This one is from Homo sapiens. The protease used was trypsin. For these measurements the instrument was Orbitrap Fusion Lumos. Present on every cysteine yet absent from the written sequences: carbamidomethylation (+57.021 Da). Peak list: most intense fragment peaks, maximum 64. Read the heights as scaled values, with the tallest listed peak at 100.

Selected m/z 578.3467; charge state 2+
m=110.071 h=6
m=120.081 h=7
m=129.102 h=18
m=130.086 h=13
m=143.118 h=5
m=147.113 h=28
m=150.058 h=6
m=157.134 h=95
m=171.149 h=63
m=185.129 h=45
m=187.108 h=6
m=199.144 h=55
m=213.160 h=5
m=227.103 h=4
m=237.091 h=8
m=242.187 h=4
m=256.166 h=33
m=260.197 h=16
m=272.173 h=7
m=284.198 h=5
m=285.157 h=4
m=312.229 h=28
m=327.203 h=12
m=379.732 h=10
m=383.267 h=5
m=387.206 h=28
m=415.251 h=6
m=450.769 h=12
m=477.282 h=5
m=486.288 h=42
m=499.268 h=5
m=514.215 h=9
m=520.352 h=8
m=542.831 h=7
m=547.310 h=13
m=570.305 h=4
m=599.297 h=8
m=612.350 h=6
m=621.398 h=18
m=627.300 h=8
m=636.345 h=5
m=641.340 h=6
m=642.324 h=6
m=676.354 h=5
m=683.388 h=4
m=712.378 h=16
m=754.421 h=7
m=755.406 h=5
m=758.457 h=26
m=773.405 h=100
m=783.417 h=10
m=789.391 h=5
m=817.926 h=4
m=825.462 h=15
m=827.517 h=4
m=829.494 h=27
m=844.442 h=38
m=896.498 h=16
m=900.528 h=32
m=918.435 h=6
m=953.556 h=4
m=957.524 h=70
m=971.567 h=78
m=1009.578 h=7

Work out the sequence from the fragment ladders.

Since the precursor at m/z 578.3467 has charge 2+, its neutral mass is 1154.679 Da.

The y-ion series, read from the C-terminus, with a start of 19.018 (water plus a proton):
y1 147.113: +128.095 = K
y2 260.197: +113.084 = L/I
y4 520.352: +260.155 = perhaps F + L/I (order unknown)
y5 621.398: +101.046 = T
y6 758.457: +137.059 = H
y7 829.494: +71.037 = A
y8 900.528: +71.034 = A
y9 971.567: +71.039 = A
Delta mass, final y ion to intact peptide (MH+): 184.12 = perhaps A + L/I (order unknown)

Start at 1.007 (a proton) and follow the b series from the N-terminus:
b2 185.129: +184.122 = perhaps A + L/I (order unknown)
b3 256.166: +71.037 = A
b4 327.203: +71.037 = A
b ion 636.345: +309.142 = a gap that this step does not resolve
b ion 783.417: +147.072 = F
b ion 896.498: +113.081 = L/I
b ion 1009.578: +113.080 = L/I
Delta (MH+ - H2O - last b): 128.10 = K

Putting the steps together: <gap 184.122>AAAHTFLLK. This is not a full sequence. L stands for leucine or isoleucine, which have the same mass.

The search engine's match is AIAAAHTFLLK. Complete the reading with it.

Gap 184.122 -> AI (184.121)
Its calculated mass is 1154.681 Da, and the precursor gives 1154.679.

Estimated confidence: 0.99
Annotation: [(110.071, "imm(H)"), (120.081, "imm(F)"), (129.102, "y1-H2O"), (130.086, "y1-NH3"), (147.113, "y1"), (157.134, "a2"), (185.129, "b2"), (242.187, "y2-H2O"), (256.166, "b3"), (260.197, "y2"), (327.203, "b4"), (379.732, "y6++"), (415.251, "y7++"), (450.769, "y8++"), (477.282, "y9-H2O++"), (486.288, "y9++"), (499.268, "internal HTFL"), (520.352, "y4"), (542.831, "y10++"), (621.398, "y5"), (636.345, "b7"), (758.457, "y6"), (783.417, "b8"), (829.494, "y7"), (896.498, "b9"), (900.528, "y8"), (953.556, "y9-H2O"), (971.567, "y9"), (1009.578, "b10")]
Likely co-fragmented peptide: VVLAPETGELK [z=2] - b2 199.144, b3 312.229, b4 383.267, y5 547.310, y6 676.354, y7 773.405, y8 844.442, y9 957.524